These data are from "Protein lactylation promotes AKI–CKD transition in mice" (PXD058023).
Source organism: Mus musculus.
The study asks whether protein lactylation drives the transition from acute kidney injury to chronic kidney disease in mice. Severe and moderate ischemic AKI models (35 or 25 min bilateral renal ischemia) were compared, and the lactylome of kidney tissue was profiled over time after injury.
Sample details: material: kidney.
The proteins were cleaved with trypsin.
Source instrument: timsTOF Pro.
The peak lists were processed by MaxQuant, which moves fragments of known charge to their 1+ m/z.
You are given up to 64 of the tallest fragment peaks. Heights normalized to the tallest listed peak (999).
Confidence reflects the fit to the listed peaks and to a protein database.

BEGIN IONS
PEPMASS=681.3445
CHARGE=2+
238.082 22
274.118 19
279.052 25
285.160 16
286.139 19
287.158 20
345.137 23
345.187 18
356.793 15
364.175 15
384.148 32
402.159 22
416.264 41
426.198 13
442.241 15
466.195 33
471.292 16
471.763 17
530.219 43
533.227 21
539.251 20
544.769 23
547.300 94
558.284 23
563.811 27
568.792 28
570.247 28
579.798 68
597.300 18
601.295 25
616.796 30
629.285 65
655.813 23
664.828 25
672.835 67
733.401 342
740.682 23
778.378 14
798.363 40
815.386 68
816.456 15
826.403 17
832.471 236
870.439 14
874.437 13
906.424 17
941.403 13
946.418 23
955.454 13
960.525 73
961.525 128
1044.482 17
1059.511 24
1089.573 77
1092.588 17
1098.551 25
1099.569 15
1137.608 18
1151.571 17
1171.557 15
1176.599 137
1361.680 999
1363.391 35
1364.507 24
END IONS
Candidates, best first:
  NASEQVK(cm)MLQR (leaning)
Peak assignments: 345.137 = internal SEQ | 384.148 = b4-H2O | 402.159 = b4 | 416.264 = y3 | 530.219 = b5 | 547.300 = y4 | 579.798 = y9-H2O(2+) | 601.295 = a6 | 629.285 = b6 | 672.835 = precursor-NH3(2+) | 733.401 = y5 | 798.363 = b7-NH3 | 815.386 = b7 | 832.471 = y6 | 946.418 = b8 | 960.525 = y7 | 1059.511 = b9 | 1089.573 = y8 | 1176.599 = y9 | 1361.680 = precursor